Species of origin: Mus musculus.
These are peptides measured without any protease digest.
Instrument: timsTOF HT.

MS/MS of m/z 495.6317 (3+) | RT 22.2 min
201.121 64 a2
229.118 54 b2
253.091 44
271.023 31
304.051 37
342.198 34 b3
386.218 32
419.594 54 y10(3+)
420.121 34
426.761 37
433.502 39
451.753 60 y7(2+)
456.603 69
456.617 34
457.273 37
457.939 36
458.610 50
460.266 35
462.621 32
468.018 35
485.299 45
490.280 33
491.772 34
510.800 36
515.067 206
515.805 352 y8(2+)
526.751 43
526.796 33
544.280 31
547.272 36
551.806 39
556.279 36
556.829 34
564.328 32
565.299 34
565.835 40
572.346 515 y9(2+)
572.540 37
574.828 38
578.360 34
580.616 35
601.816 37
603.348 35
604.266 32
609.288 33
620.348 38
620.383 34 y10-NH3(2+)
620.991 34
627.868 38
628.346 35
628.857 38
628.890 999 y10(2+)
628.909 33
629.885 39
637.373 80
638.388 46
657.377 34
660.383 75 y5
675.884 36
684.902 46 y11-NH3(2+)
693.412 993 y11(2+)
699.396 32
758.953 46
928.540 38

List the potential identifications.
VELLKIERRSEL (0.99)